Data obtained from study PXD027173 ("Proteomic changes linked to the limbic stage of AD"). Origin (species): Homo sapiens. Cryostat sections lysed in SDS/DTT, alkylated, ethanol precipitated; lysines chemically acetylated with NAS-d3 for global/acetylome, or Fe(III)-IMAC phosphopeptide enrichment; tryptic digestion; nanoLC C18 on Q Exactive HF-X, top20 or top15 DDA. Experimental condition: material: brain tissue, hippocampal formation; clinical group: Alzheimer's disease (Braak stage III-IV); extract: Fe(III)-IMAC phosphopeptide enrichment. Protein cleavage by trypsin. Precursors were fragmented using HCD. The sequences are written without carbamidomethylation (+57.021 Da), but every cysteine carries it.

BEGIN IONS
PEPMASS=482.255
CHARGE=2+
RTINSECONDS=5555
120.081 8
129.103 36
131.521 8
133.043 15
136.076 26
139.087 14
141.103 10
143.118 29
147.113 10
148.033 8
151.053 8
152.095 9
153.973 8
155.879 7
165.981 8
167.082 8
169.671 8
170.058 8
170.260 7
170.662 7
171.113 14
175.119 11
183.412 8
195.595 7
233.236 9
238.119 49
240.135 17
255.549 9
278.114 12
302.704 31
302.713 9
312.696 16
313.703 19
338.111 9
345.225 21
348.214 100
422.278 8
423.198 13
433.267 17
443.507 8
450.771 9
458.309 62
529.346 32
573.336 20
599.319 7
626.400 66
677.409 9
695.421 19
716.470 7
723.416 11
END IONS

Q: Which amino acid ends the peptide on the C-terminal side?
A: Residue: arginine (R).

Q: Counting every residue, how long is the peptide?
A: Residue count: 9.

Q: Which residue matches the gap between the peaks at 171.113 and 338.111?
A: Gap 166.998: serine (S) with phosphorylation, residue mass 166.998.

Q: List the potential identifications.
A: {"GLS(ph)PALGLR": "99%"}

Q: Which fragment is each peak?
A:
143.118,a2
171.113,b2
175.119,y1
240.135,b3-H3PO4
313.703,y6++
338.111,b3
345.225,y3
348.214,y7-H3PO4++
433.267,precursor-H3PO4++
458.309,y4
529.346,y5
626.400,y6
695.421,y7-H3PO4

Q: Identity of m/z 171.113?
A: Peak at m/z 171.113, assigned b2: the first 2 residues (GL), charge 1+.